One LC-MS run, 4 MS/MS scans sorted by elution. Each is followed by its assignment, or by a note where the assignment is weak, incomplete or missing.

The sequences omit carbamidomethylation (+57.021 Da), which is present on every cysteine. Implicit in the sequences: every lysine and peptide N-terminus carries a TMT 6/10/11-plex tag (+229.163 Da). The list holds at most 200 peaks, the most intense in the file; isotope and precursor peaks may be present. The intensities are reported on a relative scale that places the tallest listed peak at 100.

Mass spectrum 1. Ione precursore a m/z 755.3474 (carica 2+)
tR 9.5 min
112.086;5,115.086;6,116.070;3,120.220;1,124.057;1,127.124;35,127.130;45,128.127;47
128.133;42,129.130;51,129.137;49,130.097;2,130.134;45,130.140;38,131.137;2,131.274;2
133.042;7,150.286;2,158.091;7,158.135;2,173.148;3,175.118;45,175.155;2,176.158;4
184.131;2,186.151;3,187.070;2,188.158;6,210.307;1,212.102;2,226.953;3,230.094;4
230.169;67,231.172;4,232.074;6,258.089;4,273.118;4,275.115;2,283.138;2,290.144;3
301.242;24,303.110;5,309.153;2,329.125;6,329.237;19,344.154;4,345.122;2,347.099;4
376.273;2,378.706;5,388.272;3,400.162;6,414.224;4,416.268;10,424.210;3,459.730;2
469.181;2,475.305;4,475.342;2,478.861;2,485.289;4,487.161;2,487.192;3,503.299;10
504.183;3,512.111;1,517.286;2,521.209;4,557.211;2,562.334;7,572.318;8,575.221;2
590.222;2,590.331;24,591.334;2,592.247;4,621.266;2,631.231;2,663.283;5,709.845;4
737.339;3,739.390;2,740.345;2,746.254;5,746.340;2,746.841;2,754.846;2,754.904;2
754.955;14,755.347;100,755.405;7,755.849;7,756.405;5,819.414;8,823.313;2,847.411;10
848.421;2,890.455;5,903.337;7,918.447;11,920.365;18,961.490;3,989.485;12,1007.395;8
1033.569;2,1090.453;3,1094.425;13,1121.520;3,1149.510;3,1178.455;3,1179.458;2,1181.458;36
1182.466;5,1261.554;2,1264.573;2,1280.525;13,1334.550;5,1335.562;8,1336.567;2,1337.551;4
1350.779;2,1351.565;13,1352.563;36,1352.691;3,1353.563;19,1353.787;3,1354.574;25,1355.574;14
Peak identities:
  112.086 immonium R-NH3
  127.124 reporter
  127.130 reporter
  128.127 reporter
  128.133 reporter
  129.130 reporter
  129.137 reporter
  130.134 reporter
  130.140 reporter
  131.137 reporter
  133.042 immonium C(cam)
  158.091 y1-NH3+
  175.118 y1+
  187.070 internal-AD
  230.094 internal-PC-CO
  230.169 tag ion
  231.172 tag ion isotope
  232.074 internal-CA
  258.089 internal-PC
  273.118 y2-NH3+
  290.144 y2+
  301.242 a1+
  303.110 internal-CAA
  329.125 internal-PCA
  329.237 b1+
  344.154 y3-NH3+
  345.122 internal-SPC
  347.099 internal-CAD
  388.272 a2+
  400.162 internal-PCAA
  416.268 b2+
  475.305 a3+
  485.289 b3-H2O+
  503.299 b3+
  504.183 y4-NH3+
  521.209 y4+
  562.334 a4+
  572.318 b4-H2O+
  575.221 y5-NH3+
  590.331 b4+
  591.334 b4+ isotope
  592.247 y5+
  631.231 internal-PCAACA
  663.283 y6+
  746.340 precursor-H2O++
  746.841 precursor-NH3++
  755.347 precursor++
  755.849 precursor++ isotope
  819.414 a6+
  823.313 y7+
  847.411 b6+
  848.421 b6+ isotope
  890.455 a7+
  903.337 y8-NH3+
  918.447 b7+
  920.365 y8+
  961.490 a8+
  989.485 b8+
  1007.395 y9+
  1094.425 y10+
  1121.520 a9+
  1149.510 b9+
  1181.458 y11+
  1182.466 y11+ isotope
Interpretation: VSSSPCAACADR
Match probability: 99%
Mods: only the fixed ones

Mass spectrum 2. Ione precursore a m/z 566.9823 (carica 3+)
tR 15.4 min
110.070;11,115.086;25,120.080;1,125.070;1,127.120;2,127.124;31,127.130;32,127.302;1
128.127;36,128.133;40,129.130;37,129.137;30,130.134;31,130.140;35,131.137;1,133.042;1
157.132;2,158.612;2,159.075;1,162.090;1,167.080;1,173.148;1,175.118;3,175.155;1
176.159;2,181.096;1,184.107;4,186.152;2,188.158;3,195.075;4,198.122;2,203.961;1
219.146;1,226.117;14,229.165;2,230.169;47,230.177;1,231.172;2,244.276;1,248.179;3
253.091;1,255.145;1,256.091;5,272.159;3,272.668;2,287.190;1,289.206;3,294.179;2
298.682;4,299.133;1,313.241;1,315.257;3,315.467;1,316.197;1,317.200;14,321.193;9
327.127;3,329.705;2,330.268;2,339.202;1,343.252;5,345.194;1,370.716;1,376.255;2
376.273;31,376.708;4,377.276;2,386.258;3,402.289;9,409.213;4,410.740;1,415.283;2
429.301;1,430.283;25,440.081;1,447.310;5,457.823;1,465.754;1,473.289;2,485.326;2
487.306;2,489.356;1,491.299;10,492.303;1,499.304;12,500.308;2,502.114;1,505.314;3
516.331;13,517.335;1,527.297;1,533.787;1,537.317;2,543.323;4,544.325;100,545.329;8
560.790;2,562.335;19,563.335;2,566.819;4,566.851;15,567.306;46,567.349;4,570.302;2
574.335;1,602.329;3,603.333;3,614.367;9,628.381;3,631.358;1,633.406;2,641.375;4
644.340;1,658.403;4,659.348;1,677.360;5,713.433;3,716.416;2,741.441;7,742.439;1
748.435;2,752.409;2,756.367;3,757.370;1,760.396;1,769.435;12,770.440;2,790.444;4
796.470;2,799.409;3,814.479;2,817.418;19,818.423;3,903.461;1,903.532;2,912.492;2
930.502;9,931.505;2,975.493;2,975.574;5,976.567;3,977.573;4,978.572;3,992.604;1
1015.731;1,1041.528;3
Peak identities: nothing assigned
Interpretation: no reliable match

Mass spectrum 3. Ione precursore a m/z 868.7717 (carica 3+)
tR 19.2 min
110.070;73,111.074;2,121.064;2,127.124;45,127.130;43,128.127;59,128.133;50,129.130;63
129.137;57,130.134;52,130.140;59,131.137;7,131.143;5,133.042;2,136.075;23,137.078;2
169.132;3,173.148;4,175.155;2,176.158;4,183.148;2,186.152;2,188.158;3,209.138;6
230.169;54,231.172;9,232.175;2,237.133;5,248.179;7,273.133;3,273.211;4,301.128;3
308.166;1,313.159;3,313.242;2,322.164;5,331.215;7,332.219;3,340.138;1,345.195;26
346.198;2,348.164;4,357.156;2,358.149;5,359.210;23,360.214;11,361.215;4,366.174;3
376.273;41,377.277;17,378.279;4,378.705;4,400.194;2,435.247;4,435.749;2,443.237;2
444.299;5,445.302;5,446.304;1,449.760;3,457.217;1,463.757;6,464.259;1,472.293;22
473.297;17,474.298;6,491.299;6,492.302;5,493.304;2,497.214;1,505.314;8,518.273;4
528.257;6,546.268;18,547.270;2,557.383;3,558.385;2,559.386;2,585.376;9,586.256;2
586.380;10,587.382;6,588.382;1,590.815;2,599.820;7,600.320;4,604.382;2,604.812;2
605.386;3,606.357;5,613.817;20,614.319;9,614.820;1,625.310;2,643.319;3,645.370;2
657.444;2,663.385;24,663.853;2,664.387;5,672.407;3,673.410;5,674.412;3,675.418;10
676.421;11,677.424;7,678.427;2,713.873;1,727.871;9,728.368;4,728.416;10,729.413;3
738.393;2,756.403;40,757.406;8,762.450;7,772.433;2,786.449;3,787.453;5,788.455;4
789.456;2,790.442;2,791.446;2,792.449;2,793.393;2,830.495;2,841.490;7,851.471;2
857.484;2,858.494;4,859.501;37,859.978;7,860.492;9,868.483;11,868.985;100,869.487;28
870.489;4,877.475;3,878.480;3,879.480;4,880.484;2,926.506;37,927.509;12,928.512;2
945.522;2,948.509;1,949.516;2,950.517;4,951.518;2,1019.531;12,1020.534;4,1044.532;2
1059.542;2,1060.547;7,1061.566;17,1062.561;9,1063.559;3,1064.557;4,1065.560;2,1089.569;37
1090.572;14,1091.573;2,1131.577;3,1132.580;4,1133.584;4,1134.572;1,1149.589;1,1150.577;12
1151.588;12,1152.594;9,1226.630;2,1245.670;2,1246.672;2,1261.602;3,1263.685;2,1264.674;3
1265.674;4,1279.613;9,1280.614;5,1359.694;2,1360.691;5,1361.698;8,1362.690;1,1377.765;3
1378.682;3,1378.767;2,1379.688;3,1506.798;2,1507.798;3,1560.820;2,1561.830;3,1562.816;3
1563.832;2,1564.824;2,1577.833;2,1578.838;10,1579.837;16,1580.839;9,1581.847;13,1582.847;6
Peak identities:
  110.070 immonium H
  111.074 immonium H isotope
  127.124 reporter
  127.130 reporter
  128.127 reporter
  128.133 reporter
  129.130 reporter
  129.137 reporter
  130.134 reporter
  130.140 reporter
  131.137 reporter
  131.143 reporter
  133.042 immonium C(cam)
  136.075 immonium Y
  137.078 immonium Y isotope
  209.138 internal-HV-CO
  230.169 tag ion
  231.172 tag ion isotope
  232.175 tag ion 2nd isotope
  237.133 internal-HV
  273.133 internal-YH-CO
  301.128 internal-YH
  345.195 b1+
  346.198 b1+ isotope
  348.164 internal-HVE-H2O
  357.156 internal-CPV
  358.149 internal-GYH
  366.174 internal-HVE
  376.273 y1+
  377.277 y1+ isotope
  378.279 y1+ 2nd isotope
  400.194 internal-YHV
  457.217 internal-GYHV
  497.214 internal-HVEM
  505.314 y2+
  518.273 a4+
  528.257 b4-H2O+
  546.268 b4+
  547.270 b4+ isotope
  604.812 b10-H2O++
  606.357 y3+
  613.817 b10++
  614.319 b10++ isotope
  614.820 b10++ 2nd isotope
  625.310 b5-H2O+
  643.319 b5+
  645.370 y4-H2O+
  663.385 y4+
  664.387 y4+ isotope
  727.871 b12++
  728.368 b12++ isotope
  738.393 b6-H2O+
  756.403 b6+
  757.406 b6+ isotope
  762.450 y5+
  793.393 b13++
  841.490 y6-H2O+
  851.471 b7-H2O+
  859.501 y6+
  926.506 b8+
  927.509 b8+ isotope
  928.512 b8+ 2nd isotope
  1019.531 y7+
  1020.534 y7+ isotope
  1089.569 b9+
  1090.572 b9+ isotope
  1091.573 b9+ 2nd isotope
  1150.577 y8+
  1151.588 y8+ isotope
  1152.594 y8+ 2nd isotope
  1226.630 b10+
  1261.602 y9-H2O+
  1279.613 y9+
  1280.614 y9+ isotope
  1378.682 y10+
  1379.688 y10+ isotope
Interpretation: N(+0.98)GGSPIIGYHVEMCPVGTEK
Match probability: 99%
Mods: deamidation on N1

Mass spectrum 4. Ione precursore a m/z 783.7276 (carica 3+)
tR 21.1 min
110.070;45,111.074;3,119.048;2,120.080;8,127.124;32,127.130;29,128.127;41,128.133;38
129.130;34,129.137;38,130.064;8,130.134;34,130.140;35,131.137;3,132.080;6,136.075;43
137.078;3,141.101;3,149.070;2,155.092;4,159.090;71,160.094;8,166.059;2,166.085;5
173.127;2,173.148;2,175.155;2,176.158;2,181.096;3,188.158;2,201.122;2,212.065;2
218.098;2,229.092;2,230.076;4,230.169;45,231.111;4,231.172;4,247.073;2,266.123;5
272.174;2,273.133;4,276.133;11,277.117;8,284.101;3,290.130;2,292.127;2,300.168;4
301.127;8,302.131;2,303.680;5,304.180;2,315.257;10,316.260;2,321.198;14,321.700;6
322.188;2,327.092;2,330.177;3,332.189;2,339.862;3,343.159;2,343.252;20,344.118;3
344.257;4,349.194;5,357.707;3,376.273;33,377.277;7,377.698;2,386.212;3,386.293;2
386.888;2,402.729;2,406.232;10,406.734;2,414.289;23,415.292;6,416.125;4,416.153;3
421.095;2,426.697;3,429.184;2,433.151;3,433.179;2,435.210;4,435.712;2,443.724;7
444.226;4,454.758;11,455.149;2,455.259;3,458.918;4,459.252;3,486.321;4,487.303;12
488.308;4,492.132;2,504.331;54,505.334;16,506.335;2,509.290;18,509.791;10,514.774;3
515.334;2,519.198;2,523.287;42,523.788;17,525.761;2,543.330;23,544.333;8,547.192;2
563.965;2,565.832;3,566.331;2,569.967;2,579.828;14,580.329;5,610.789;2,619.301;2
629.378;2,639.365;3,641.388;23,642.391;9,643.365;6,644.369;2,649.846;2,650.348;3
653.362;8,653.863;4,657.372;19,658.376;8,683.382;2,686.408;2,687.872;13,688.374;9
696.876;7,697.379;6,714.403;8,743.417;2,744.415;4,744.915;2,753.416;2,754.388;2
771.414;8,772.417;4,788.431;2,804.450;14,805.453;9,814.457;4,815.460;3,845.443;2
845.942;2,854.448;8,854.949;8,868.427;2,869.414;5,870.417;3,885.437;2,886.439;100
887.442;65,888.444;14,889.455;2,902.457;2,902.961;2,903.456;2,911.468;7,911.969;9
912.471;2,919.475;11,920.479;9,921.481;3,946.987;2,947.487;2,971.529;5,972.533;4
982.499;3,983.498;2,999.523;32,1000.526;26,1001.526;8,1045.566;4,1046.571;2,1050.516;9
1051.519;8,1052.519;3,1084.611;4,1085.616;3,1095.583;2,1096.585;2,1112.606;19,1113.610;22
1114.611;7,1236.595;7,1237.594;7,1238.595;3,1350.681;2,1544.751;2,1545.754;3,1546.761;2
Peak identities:
  110.070 immonium H
  111.074 immonium H isotope
  120.080 immonium F
  127.124 reporter
  127.130 reporter
  128.127 reporter
  128.133 reporter
  129.130 reporter
  129.137 reporter
  130.134 reporter
  130.140 reporter
  131.137 reporter
  136.075 immonium Y
  137.078 immonium Y isotope
  166.085 y1+
  230.169 tag ion
  231.172 tag ion isotope
  276.133 y2-H2O+
  277.117 y2-NH3+
  322.188 b3++
  349.194 b4-NH3++
  357.707 b4++
  406.232 b5++
  406.734 b5++ isotope
  454.758 b6++
  455.259 b6++ isotope
  514.774 b7-NH3++
  523.287 b7++
  523.788 b7++ isotope
  579.828 b8++
  580.329 b8++ isotope
  643.365 b3+
  644.369 b3+ isotope
  653.362 b9++
  653.863 b9++ isotope
  686.408 a4+
  687.872 b10-H2O++
  688.374 b10-H2O++ isotope
  696.876 b10++
  697.379 b10++ isotope
  714.403 b4+
  744.415 b11-H2O++
  744.915 b11-H2O++ isotope
  753.416 b11++
  845.443 b13-H2O++
  845.942 b13-H2O++ isotope
  854.448 b13++
  854.949 b13++ isotope
  902.457 b14-H2O++
  902.961 b14-H2O++ isotope
  903.456 b14-H2O++ 2nd isotope
  911.468 b14++
  911.969 b14++ isotope
  912.471 b14++ 2nd isotope
  946.987 b15++
  947.487 b15++ isotope
  1045.566 b7+
  1046.571 b7+ isotope
Interpretation: RQEAPPHIFSISDNAYQF
Match probability: 99%
Mods: only the fixed ones

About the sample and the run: They suggest casein labelled with tandem mass tags (TMT) and measured in four runs, possibly as a method or standard test. Enzyme: trypsin. Fragmentation technique: HCD.